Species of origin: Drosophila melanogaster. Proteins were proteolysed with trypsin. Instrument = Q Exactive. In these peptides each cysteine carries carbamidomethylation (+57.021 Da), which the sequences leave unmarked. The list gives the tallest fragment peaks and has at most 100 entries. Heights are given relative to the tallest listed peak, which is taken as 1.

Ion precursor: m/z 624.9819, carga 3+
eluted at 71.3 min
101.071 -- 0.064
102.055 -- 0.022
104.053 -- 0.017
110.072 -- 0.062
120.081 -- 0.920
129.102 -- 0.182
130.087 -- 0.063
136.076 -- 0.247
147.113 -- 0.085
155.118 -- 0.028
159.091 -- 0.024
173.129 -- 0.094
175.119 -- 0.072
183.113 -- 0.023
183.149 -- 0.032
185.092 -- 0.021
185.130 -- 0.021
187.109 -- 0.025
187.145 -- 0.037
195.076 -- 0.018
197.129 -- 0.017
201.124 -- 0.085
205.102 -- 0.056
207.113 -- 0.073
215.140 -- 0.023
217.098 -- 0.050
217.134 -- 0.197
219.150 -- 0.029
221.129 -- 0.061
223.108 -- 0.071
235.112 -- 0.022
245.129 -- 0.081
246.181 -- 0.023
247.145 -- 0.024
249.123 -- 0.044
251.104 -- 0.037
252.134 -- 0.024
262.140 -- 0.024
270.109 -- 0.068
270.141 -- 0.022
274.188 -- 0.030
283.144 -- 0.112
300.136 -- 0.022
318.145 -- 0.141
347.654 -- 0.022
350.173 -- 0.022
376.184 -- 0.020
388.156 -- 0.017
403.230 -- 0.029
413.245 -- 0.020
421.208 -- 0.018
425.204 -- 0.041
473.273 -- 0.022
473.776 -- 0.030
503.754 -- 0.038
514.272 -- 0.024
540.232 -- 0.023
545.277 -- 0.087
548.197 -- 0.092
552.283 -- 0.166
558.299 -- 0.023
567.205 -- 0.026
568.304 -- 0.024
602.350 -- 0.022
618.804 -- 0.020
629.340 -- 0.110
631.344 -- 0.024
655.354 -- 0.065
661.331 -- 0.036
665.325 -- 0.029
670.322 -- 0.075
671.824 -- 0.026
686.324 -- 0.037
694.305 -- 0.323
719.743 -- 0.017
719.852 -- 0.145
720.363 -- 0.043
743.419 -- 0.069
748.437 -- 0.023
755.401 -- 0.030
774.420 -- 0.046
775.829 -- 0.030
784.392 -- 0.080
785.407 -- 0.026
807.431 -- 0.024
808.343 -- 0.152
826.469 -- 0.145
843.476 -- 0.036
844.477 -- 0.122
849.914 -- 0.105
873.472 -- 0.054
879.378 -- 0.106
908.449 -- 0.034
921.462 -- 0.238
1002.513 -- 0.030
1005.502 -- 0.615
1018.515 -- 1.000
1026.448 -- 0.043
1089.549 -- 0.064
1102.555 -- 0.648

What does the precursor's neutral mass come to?
(m/z − 1.00728) × 3 = 1871.924 Da.

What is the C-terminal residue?
Arginine, i.e. R.

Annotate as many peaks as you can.
175.119 y1 +R; 655.354 y5; 921.462 y7 +HE; 1018.515 y8 +P; 670.322 y11++ +SYA; 719.852 y12++ +V; 235.112 b2 +FS; 784.392 b7; 1089.549 b10 +APH; 545.277 b10++; 849.914 b15++; 661.331 y11-H2O++; 217.098 b2-H2O; 318.145 b3-H2O; 207.113 a2; 350.173 internal-VSY; 421.208 internal-VSYA; 102.055 imm E; 110.072 imm H; 120.081 imm F; 136.076 imm Y

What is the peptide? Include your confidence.
- FSTVVSYAPHEYGFLR 99%
Probable second peptide in the scan: FPPSGVFDEVR/2 at m/z 625.31, with 245.129 b2; 274.188 y2; 403.230 y3; 665.325 y5; 908.449 y8; 1005.502 y9; 1102.555 y10